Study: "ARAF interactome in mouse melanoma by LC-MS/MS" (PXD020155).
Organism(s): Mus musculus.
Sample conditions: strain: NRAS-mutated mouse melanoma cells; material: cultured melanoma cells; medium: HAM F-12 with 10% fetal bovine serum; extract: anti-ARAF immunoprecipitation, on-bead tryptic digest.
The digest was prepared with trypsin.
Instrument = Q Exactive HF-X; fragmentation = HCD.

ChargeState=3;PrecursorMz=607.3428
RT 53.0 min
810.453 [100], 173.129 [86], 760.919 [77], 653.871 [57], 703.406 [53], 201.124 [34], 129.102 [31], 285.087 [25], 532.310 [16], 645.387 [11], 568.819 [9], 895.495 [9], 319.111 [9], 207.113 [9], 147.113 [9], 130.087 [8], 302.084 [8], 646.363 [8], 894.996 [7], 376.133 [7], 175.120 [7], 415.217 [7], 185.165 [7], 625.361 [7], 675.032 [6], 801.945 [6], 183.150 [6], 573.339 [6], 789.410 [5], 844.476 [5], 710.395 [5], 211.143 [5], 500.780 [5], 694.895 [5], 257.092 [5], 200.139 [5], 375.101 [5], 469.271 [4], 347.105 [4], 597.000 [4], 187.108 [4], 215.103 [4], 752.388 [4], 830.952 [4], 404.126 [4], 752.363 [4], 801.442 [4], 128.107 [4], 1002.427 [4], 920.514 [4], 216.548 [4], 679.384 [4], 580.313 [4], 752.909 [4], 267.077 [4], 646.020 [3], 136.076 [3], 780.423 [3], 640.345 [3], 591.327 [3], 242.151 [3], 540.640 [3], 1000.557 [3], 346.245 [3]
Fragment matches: 175.120 y1+; 573.339 y5+; 710.395 y6+; 469.271 y8++; 568.819 y10++; 625.361 y11++; 653.871 y12++; 703.406 y13++; 760.919 y14++; 810.453 y15++; 540.640 y15+++; 201.124 b2+; 415.217 b4+; 920.514 y8-NH3+; 694.895 y13-NH3++; 801.442 y15-H2O++; 801.945 y15-NH3++; 173.129 a2+; 183.150 internal-PL-CO; 187.108 internal-VD-CO; 211.143 internal-PL; 215.103 internal-VD; 242.151 internal-GLA
Ranking:
#1 SIVDVGLAQARHPLSTR | 0.99
Modified residues: none
Chemical formula: C78H134N26O24
Precursor error: +0.1 ppm
Share of listed intensity explained: 64%
Bonds covered: 10 of 16
Protein: SPRY domain containing 3 (Spryd3, E9Q9B3)
Location: 241-257
Residues whose order the peaks leave open: S1-I2, A8-Q9, A10-R11, P13-T16